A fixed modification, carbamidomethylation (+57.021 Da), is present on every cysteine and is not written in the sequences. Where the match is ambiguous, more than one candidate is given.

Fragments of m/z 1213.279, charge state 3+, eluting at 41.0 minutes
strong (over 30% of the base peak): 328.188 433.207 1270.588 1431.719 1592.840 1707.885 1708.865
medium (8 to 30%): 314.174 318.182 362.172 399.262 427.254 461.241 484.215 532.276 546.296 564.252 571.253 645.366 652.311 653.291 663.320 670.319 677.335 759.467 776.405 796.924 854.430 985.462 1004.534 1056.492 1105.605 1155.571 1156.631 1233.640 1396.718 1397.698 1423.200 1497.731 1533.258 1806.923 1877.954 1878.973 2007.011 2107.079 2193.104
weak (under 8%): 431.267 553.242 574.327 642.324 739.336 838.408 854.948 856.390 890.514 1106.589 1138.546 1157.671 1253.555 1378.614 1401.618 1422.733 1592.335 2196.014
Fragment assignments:
internal VDV	314.174
internal VFA	318.182
b3	328.188
internal DVF	362.172
a4	399.262
b4	427.254
internal DVFA	433.207
internal VDVF	461.241
internal PQSGN	484.215
b5	574.327
b6	645.366
y6	759.467
b7	776.405
y13(2+)	796.924
y14(2+)	854.430
y7	890.514
y8	1004.534
y9	1105.605
y10	1233.640
y11	1396.718
y26-H2O(2+)	1422.733
y26-NH3(2+)	1423.200
y26(2+)	1431.719
y13	1592.840
y14	1707.885
y15	1806.923
y16	1877.954
y16 iso1	1878.973
y17	2007.011
y19	2193.104
Sequences that fit:
* IVDVFAMPQSGNSVSVEAVDPVYQTNMLEELKK (very high)
Intensity explained: 60% | Cleavages seen: 17 of 32 | Measured neutral mass: 3636.815 Da | Residues whose order the peaks leave open: I1-D3, P8-V14, S15-V16, P21-V22, L28-K33

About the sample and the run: Experimental condition: organism: Plasmodium falciparum; strain: NF54; extract: streptavidin pull-down of biotinylated proteins; method: nanoLC-MS/MS Orbitrap Exploris 480 DDA positive mode. Proteolysis was carried out with trypsin. Dissociation method: HCD.